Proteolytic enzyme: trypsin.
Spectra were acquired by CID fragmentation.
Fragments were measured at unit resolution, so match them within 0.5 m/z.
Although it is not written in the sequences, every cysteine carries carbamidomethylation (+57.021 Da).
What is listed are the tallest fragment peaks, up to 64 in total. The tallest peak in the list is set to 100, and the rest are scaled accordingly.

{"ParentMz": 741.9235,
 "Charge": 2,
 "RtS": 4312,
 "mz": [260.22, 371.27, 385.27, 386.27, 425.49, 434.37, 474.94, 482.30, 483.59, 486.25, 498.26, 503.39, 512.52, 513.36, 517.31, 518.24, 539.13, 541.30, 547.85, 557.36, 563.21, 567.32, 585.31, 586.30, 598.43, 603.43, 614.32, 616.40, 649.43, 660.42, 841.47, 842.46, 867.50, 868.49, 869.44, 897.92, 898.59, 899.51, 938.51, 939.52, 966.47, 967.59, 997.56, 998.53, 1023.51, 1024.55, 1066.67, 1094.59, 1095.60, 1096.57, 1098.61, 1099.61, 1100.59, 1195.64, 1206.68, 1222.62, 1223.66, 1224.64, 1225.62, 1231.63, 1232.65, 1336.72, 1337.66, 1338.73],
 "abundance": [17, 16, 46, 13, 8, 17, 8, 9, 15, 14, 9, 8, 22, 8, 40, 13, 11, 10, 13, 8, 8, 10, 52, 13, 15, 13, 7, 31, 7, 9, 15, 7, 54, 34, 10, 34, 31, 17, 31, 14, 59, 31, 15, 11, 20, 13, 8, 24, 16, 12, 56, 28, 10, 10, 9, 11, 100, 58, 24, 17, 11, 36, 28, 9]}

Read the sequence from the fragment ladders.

The precursor is at m/z 741.9235, its charge is 2+, and its neutral mass is 1481.832 Da.

Start at 19.018 (water plus a proton) and follow the y series from the C-terminus:
y2 260.22: +241.20 = a gap (could be K/Q + L/I, in either order)
y ion 517.31: +257.09 = a gap (could be A + W, or C(+57.02) + P, or E + K/Q, or R + T, in either order)
y ion 616.40: +99.09 = V
y ion 841.47: +225.07 = a gap (could be K/Q + P, in either order)
y ion 898.59: +57.12 = G
y ion 997.56: +98.97 = V
y ion 1098.61: +101.05 = T
From: last y ion; to: whole peptide (MH+); difference: 384.23 = a stretch that the mass alone does not identify

b ions: N-terminus first, starting mass one proton (1.007):
b ion 385.27: +384.26 = a stretch that the mass alone does not identify
b ion 486.25: +100.98 = T
b ion 585.31: +99.06 = V
b ion 867.50: +282.19 = a stretch that the mass alone does not identify
b ion 966.47: +98.97 = V
b ion 1023.51: +57.04 = G
b ion 1094.59: +71.08 = A
b ion 1223.66: +129.07 = E
b ion 1336.72: +113.06 = L/I
From the final b ion to the whole peptide (MH+ minus water): 128.11 = K/Q

Reading, N- to C-terminus: <gap 384.26>TVG<gap 225.07>VGAEL(K/Q) (unresolved stretches are given as masses). L = Leu or Ile.

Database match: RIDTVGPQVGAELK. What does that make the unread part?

384.26 = RID (calculated 384.212)
225.07 = PQ (calculated 225.111)
Whole peptide: calculated 1481.820 Da, measured 1481.832.

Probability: 0.99
Ion assignments: 260.22 [y2] | 517.31 [y5] | 616.40 [y6] | 841.47 [y8] | 898.59 [y9] | 997.56 [y10] | 1098.61 [y11] | 385.27 [b3] | 486.25 [b4] | 585.31 [b5] | 867.50 [b8] | 434.37 [b8++] | 966.47 [b9] | 1023.51 [b10] | 512.52 [b10++] | 1094.59 [b11] | 547.85 [b11++] | 1223.66 [b12] | 1336.72 [b13] | 371.27 [y3-H2O] | 567.32 [b5-H2O] | 1206.68 [b12-NH3] | 557.36 [a5] | 614.32 [a6] | 598.43 [y6-H2O or y12-H2O++] | 1195.64 [y12-H2O or a12] | 386.27 [b3 13C] | 518.24 [y5 13C] | 586.30 [b5 13C] | 842.46 [y8 13C] | 868.49 [b8 13C] | 899.51 [y9 13C] | 967.59 [b9 13C] | 998.53 [y10 13C] | 1024.55 [b10 13C] | 1095.60 [b11 13C] | 1099.61 [y11 13C] | 1224.64 [b12 13C] | 1337.66 [b13 13C]